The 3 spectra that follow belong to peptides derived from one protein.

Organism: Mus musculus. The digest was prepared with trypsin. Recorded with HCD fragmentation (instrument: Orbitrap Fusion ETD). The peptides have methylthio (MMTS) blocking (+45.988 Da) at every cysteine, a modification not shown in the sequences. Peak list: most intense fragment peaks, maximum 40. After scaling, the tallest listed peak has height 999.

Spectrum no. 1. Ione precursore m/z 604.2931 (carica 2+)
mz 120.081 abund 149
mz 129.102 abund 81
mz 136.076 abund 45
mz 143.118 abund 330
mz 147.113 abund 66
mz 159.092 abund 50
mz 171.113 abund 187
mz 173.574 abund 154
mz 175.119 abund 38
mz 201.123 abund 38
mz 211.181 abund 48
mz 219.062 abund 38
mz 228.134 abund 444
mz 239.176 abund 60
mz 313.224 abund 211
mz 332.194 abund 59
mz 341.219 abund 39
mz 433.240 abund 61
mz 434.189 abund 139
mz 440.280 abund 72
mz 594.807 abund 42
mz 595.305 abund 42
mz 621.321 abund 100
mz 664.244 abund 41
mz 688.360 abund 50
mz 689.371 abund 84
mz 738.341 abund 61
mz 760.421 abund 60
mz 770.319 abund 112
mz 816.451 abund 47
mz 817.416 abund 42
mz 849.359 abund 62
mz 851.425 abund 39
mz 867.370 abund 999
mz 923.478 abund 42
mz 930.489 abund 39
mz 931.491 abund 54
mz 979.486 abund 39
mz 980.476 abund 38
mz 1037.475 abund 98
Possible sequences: {"GIGLPCSTTQGK": "very strong"}
Ion assignments: [(147.113, "y1"), (332.194, "y3"), (433.240, "y4"), (621.321, "y6"), (770.319, "y7"), (867.370, "y8"), (434.189, "y8 2+"), (1037.475, "y10"), (171.113, "b2"), (228.134, "b3"), (341.219, "b4"), (129.102, "y1-H2O"), (849.359, "y8-H2O"), (143.118, "a2"), (313.224, "a4"), (664.244, "int(PCSTTQ)")]

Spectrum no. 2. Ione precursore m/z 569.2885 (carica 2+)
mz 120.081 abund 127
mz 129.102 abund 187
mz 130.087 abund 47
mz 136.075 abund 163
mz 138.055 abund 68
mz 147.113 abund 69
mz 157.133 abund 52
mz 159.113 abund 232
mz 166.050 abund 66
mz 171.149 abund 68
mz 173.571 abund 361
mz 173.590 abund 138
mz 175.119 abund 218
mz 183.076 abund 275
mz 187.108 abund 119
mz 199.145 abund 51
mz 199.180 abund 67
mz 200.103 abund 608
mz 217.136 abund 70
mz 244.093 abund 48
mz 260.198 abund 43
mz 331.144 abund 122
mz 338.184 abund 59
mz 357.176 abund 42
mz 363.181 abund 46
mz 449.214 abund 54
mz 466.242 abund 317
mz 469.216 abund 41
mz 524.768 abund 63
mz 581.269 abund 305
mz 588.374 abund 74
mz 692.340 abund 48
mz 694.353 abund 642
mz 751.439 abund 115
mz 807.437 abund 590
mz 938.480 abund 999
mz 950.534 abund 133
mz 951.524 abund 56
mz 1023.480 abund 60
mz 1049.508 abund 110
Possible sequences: {"AQMLLDQYR": "very strong"}
Ion assignments: [(175.119, "y1"), (338.184, "y2"), (466.242, "y3"), (581.269, "y4"), (694.353, "y5"), (807.437, "y6"), (938.480, "y7"), (200.103, "b2"), (331.144, "b3"), (449.214, "y3-NH3"), (1049.508, "y8-NH3"), (524.768, "y8-H2O 2+"), (183.076, "b2-NH3"), (244.093, "int(DQ)"), (357.176, "int(LDQ)"), (136.075, "immonium Y")]

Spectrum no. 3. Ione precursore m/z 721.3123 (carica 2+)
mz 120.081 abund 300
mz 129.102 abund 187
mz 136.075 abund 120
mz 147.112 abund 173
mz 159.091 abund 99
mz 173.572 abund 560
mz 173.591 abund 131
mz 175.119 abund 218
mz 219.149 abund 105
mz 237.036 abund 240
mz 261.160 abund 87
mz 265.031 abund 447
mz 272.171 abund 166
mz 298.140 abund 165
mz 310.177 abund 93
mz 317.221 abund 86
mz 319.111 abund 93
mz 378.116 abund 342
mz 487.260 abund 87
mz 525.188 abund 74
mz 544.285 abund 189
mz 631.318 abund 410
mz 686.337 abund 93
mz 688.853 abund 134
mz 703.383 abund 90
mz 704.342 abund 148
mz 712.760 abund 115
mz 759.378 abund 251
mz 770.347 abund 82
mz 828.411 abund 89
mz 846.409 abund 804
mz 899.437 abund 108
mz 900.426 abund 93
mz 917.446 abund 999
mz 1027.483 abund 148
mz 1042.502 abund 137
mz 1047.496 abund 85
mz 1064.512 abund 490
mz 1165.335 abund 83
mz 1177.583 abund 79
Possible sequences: {"DCLFASQSGSQPR": "very strong"}
Ion assignments: [(175.119, "y1"), (272.171, "y2"), (487.260, "y4"), (544.285, "y5"), (631.318, "y6"), (759.378, "y7"), (846.409, "y8"), (917.446, "y9"), (1064.512, "y10"), (1177.583, "y11"), (265.031, "b2"), (378.116, "b3"), (525.188, "b4"), (899.437, "y9-H2O"), (900.426, "y9-NH3"), (1047.496, "y10-NH3"), (237.036, "a2"), (261.160, "int(LF)"), (120.081, "immonium F")]

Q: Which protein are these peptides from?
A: Alpha-mannosidase 2 (Man2a1, P27046).

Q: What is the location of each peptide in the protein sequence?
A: DCLFASQSGSQPR (114-126), AQMLLDQYR (399-407), GIGLPCSTTQGK (1087-1098).

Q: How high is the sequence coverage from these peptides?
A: The protein has 1150 residues and they cover 34 of them (3%).